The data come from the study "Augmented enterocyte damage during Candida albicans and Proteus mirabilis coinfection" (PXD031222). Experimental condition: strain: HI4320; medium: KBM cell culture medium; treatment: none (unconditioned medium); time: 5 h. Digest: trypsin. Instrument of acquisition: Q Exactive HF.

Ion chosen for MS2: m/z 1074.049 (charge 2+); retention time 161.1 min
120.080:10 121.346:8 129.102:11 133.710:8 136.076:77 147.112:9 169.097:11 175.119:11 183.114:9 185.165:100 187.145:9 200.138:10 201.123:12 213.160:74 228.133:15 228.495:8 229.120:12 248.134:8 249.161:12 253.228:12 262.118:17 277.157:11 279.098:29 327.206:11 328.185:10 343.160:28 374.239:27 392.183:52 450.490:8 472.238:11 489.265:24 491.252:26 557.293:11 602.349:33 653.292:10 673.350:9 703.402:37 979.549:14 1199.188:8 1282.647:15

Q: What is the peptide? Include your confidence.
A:
1) VLYDLNFSSEYLTLDNIK (prob. 99%)

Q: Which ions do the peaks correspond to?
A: F immonium (120.080) | y1-H2O (129.102) | Y immonium (136.076) | y1 (147.112) | a2 (185.165) | int(LN-CO) (200.138) | int(DL-CO) (201.123) | b2 (213.160) | int(LN) (228.133) | int(DL) (229.120) | int(LY-CO) (249.161) | int(NF) (262.118) | int(LY) (277.157) | int(YD) (279.098) | int(DLN) (343.160) | y3 (374.239) | int(LYD) (392.183) | y4-NH3 (472.238) | y4 (489.265) | b4 (491.252) | y5 (602.349) | y6 (703.402) | y8 (979.549) | y11 (1282.647)

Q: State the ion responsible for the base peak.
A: That peak, m/z 185.165, is a2: the first 2 residues (VL), charge 1+, minus CO.

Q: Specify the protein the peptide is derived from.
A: Glycosyl transferase (PMI3196, B4F152, Proteus mirabilis), residues 244 to 261.